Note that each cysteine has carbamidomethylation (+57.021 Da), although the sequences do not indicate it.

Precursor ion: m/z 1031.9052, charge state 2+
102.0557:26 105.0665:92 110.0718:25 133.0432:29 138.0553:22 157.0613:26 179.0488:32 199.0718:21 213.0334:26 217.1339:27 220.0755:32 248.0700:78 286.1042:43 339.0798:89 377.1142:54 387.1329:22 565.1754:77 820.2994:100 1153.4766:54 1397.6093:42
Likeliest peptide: SCESDSPFPVHPGTPECC 0.90
Mods: only the fixed ones | Theoretical neutral mass: 2061.7867 Da | Mass error: +4.5 ppm | Matched intensity: 72% | Backbone bonds with an ion: 8 of 17 | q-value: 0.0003 | Protein: Vitamin D-binding protein (GC, F6T0P6) | Residues: 109-126 | Precursor neutral mass: 2061.796 Da | Specificity: one end was not made by the enzyme
Peak assignments: {"imm. E": 102.06, "imm. H": 110.07, "imm. C(cam)": 133.04, "y1": 179.05, "a2": 220.08, "b2": 248.07, "y2": 339.08, "b3": 377.11, "int PEC": 387.13, "y4": 565.18, "y7": 820.30, "y10": 1153.48, "y12": 1397.61}

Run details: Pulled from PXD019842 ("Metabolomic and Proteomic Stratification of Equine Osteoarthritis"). Sample organism: Equus caballus. The sample: material: synovial fluid; extract: ProteoMiner depleted. Proteins were digested with trypsin. MS/MS acquired on Q Exactive.